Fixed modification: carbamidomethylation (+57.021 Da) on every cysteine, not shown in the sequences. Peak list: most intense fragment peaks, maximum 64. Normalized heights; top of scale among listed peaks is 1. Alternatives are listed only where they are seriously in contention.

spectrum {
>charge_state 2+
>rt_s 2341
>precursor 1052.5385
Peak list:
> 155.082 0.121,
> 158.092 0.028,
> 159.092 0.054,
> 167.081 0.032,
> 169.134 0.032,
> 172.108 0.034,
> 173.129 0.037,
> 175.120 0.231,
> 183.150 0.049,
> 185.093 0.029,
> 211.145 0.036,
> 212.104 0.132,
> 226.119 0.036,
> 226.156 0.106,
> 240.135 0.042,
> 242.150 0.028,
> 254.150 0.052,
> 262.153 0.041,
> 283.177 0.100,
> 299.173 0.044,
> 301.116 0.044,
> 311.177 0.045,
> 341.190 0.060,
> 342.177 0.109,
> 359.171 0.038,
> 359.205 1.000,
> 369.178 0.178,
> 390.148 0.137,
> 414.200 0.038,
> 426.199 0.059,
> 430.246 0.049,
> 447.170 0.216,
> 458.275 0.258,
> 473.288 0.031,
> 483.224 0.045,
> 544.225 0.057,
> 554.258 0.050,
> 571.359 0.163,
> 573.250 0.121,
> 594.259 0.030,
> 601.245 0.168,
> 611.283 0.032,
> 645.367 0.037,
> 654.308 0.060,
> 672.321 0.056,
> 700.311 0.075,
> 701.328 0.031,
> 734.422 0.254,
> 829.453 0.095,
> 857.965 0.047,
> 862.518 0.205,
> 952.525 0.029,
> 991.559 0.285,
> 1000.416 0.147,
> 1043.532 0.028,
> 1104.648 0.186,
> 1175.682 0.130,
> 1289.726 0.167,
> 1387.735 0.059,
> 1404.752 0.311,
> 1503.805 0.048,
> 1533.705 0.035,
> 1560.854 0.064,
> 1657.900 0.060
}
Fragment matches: int. GP (155.082) | y1-NH3 (158.092) | int. PS-H2O (167.081) | y1 (175.120) | int. PS (185.093) | int. GPG (212.104) | int. PGV (254.150) | y2 (262.153) | int. NAI (299.173) | int. DNA (301.116) | y3-H2O (341.190) | y3-NH3 (342.177) | int. FGPG (359.171) | y3 (359.205) | int. PGVD (369.178) | b3 (390.148) | int. DNAI (414.200) | b4 (447.170) | y4 (458.275) | int. PGVDN (483.224) | b5 (544.225) | int. PGVDNA (554.258) | y5 (571.359) | a6 (573.250) | b6 (601.245) | y11²⁺ (645.367) | a7 (672.321) | b7 (700.311) | y6 (734.422) | y15²⁺ (829.453) | y16²⁺ (857.965) | y7 (862.518) | y8 (991.559) | b10 (1000.416) | precursor-H2O²⁺ (1043.532) | y9 (1104.648) | y10 (1175.682) | y11 (1289.726) | y12-NH3 (1387.735) | y12 (1404.752) | b14 (1533.705) | y14 (1560.854) | y15 (1657.900)
Call: (pyro)-QMFGPGVDNAIEKYLVPSR
Confidence in the match: very high
Alternative assignments: none in contention
Mods: cyclisation to pyroglutamate on the N-terminus | Formula: C95H146N24O28S | Monoisotopic mass: 2103.0459 Da | Precursor mass error: +7.9 ppm | Explained intensity: 85% | Cleavages seen: 16 of 18 | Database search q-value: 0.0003

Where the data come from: Sample from Nitrospira moscoviensis. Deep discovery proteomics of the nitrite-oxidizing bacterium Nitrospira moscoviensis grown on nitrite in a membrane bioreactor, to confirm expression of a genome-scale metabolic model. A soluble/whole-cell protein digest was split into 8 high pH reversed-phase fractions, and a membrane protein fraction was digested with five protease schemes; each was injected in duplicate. Sample conditions: strain: M-1; genome: NZ_CP011801.1; material: cells; medium: NOB mineral salts medium with nitrite; setting: membrane bioreactor, steady state; extract: membrane protein fraction (DDM solubilised). Enzyme used for proteolysis: trypsin. Measurements were performed with Q Exactive as the instrument.